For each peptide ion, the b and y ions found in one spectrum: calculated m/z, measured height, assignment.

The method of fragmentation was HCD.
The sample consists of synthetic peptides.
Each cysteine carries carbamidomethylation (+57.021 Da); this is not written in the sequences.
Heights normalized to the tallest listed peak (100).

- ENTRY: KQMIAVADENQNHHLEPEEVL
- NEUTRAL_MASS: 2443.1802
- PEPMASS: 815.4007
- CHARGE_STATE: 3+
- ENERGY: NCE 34
Product m/z	Abundance (%)	annotation
132.10	63	y1
231.17	75	y2
251.15	14	b4++
257.16	39	b2
360.21	6	y3
388.20	47	b3
501.29	45	b4
572.32	41	b5
586.31	29	y5
671.39	47	b6
671.82	6	b12++
740.35	12	b13++
742.43	18	b7
808.88	39	b14++
865.43	41	b15++
929.95	100	b16++
965.49	6	y8
978.47	4	b17++
1042.99	18	b18++
1094.52	6	y19++
1107.52	20	b19++
1342.64	8	b12
//

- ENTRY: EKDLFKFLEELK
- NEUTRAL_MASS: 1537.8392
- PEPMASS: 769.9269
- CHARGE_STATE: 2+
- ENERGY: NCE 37
Product m/z	Abundance (%)	annotation
147.11	100	y1
258.14	25	b2
260.20	94	y2
373.17	79	b3
381.21	2	b6++
389.24	28	y3
453.77	3	y7++
486.26	21	b4
518.28	54	y4
527.30	3	y8++
583.84	3	y9++
631.37	44	y5
633.32	25	b5
641.36	10	y10++
705.41	6	y11++
761.42	30	b6
778.43	80	y6
906.53	57	y7
908.49	16	b7
1021.57	9	b8
1053.60	45	y8
1150.61	9	b9
1166.68	17	y9
1279.66	9	b10
1281.71	24	y10
1392.74	2	b11
//

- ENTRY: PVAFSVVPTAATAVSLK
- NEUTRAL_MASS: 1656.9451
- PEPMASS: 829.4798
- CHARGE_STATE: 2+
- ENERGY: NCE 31
Product m/z	Abundance (%)	annotation
147.11	2	y1
197.13	29	b2
260.20	1	y2
268.17	46	b3
347.23	6	y3
415.23	16	b4
446.30	5	y4
479.78	1	y10++
502.27	13	b5
517.33	4	y5
601.33	16	b6
618.38	5	y6
689.42	5	y7
700.40	10	b7
760.46	3	y8
861.50	3	y9
958.56	100	y10
1057.63	35	y11
1156.69	14	y12
1243.73	25	y13
1390.79	13	y14
1461.83	14	y15
//

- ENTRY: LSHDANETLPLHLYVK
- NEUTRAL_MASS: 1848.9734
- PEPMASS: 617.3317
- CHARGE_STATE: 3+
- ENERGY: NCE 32
Product m/z	Abundance (%)	annotation
147.11	17	y1
201.12	3	b2
246.18	7	y2
319.65	2	b6++
330.20	11	y5++
338.18	7	b3
384.17	9	b7++
386.74	4	y6++
409.24	13	y3
434.69	12	b8++
435.27	72	y7++
453.21	10	b4
491.24	1	b9++
491.81	5	y8++
522.33	16	y4
524.25	10	b5
638.29	14	b6
659.39	32	y5
664.83	11	b12++
721.38	6	b13++
756.91	3	y13++
767.33	25	b7
772.47	12	y6
802.91	3	b14++
825.44	3	y14++
868.38	28	b8
869.52	100	y7
981.46	8	b9
1083.66	3	y9
1191.60	2	b11
//

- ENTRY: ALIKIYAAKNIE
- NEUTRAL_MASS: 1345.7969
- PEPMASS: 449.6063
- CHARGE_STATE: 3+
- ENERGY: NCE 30
Product m/z	Abundance (%)	annotation
148.06	87	y1
185.13	100	b2
261.14	13	y2
298.21	20	b3
375.19	12	y3
426.31	23	b4
503.28	47	y4
525.30	50	y9++
539.39	53	b5
543.84	33	b10++
574.32	87	y5
581.85	55	y10++
638.39	10	y11++
645.36	74	y6
702.45	31	b6
773.49	17	b7
808.42	83	y7
844.53	20	b8
921.50	82	y8
//

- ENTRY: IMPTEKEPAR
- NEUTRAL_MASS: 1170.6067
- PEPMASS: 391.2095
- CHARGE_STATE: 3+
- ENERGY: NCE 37
Product m/z	Abundance (%)	annotation
175.12	55	y1
245.13	4	b2
246.16	7	y2
300.68	7	y5++
343.21	100	y3
365.20	2	y6++
415.72	11	y7++
464.25	11	y8++
472.25	34	y4
600.35	52	y5
729.39	47	y6
830.44	55	y7
927.49	7	y8
//

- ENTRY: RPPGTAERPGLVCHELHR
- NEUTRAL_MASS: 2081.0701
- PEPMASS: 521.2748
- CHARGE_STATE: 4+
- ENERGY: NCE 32
Product m/z	Abundance (%)	annotation
175.12	54	y1
312.18	19	y2
346.19	32	y5++
425.26	62	y3
426.20	8	y6++
433.24	17	b8++
510.27	44	b10++
553.28	43	b15+++
554.30	69	y4
566.81	57	b11++
590.97	5	b16+++
609.31	22	y10++
610.31	24	y16+++
616.35	77	b12++
636.66	15	b17+++
642.66	29	y17+++
687.36	6	y11++
691.36	39	y5
696.36	100	b13++
709.36	5	b7
764.89	17	b14++
851.39	16	y6
885.96	12	b16++
914.97	7	y16++
//

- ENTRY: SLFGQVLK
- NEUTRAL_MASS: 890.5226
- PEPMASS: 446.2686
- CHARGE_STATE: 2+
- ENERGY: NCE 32
Product m/z	Abundance (%)	annotation
147.11	9	y1
201.12	30	b2
260.20	15	y2
346.21	5	y6++
359.27	10	y3
487.32	4	y4
544.35	37	y5
691.41	100	y6
//